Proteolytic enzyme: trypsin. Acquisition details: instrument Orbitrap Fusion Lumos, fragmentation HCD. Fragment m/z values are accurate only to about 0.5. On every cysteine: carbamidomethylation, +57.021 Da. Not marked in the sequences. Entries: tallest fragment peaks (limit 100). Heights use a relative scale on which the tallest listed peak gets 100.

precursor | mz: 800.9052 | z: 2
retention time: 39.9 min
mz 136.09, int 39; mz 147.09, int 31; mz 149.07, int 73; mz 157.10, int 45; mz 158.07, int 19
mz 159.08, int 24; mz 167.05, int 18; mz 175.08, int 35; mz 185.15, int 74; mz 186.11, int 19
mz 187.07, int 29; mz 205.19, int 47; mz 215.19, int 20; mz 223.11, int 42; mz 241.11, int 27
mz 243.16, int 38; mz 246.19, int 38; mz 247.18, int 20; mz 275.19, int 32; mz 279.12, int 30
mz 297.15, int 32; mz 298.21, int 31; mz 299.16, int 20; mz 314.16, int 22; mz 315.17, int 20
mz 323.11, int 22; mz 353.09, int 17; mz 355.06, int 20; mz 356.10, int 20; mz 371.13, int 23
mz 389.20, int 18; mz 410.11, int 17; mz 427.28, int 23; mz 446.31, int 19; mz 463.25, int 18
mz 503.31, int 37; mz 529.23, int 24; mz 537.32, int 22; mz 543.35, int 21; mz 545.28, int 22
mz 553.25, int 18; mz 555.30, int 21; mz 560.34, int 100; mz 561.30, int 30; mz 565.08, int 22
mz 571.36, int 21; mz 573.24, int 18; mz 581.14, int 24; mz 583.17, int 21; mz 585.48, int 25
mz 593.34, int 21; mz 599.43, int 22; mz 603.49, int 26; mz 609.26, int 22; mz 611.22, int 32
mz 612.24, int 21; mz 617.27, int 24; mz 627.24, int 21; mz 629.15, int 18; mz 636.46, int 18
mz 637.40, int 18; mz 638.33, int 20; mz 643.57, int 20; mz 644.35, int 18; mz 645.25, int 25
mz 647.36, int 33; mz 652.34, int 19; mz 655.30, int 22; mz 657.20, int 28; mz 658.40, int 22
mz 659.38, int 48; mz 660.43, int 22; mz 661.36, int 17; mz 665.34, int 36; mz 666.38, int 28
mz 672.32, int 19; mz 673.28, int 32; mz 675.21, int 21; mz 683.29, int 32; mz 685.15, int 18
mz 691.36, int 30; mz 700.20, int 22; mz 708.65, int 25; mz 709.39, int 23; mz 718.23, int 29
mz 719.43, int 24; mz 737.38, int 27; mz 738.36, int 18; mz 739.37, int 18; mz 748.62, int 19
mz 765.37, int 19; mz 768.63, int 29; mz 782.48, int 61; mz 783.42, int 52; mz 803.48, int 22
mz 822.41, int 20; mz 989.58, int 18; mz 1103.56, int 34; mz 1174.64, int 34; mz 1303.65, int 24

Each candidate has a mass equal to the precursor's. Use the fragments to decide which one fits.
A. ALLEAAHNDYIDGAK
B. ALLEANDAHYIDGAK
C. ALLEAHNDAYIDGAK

ALLEANDAHYIDGAK, candidate B. How many b and y ions match? 13 for A, 16 for B and 14 for C.

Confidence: 99%
Labelled peaks:
136.09 → imm. Y
147.09 → y1
157.10 → a2
167.05 → b2-H2O
185.15 → b2
275.19 → y3
427.28 → b4
503.31 → y5
652.34 → y12²⁺
666.38 → y6
709.39 → b7-H2O
765.37 → y14²⁺
803.48 → y7
989.58 → y9
1103.56 → y10
1174.64 → y11
1303.65 → y12